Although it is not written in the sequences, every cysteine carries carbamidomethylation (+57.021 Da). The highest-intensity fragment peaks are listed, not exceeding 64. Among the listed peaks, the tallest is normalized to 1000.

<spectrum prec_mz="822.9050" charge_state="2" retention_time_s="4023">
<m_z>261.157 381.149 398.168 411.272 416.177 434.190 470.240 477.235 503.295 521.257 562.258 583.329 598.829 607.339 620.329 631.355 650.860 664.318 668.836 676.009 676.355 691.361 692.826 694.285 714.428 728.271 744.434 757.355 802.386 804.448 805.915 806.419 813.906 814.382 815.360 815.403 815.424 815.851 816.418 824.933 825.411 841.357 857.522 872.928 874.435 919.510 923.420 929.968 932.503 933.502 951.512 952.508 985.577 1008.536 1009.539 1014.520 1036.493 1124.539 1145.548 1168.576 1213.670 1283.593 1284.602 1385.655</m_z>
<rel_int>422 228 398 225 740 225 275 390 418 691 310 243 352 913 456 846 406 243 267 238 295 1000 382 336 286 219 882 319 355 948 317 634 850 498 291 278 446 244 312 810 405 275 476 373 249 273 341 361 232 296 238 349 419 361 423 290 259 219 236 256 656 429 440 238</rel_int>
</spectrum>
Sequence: IFTDCGFLAVSSEAK (almost certain)
Mods: only the fixed ones
Formula: C73H113N17O24S
Calculated monoisotopic mass: 1643.7865 Da
Precursor error: +5.4 ppm
Bond coverage: 9 of 14
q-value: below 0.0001
Neutral mass: 1643.795 Da
Fragment matches: 261.157 [b2+] | 477.235 [b4+] | 521.257 [y5+] | 620.329 [y6+] | 691.361 [y7+] | 692.826 [y13++] | 694.285 [b6+] | 757.355 [y14-H2O++] | 804.448 [y8+] | 813.906 [prec-H2O++] | 814.382 [prec-NH3++] | 841.357 [b7+] | 933.502 [y9-H2O+] | 951.512 [y9+] | 1008.536 [y10+] | 1009.539 [y10+ iso1] | 1124.539 [b10+] | 1168.576 [y11+] | 1283.593 [y12+] | 1284.602 [y12+ iso1]

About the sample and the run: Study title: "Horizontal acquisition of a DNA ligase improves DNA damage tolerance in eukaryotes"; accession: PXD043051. Sample: Adineta vaga. The peptides result from digestion with trypsin. Spectra were acquired on timsTOF Pro.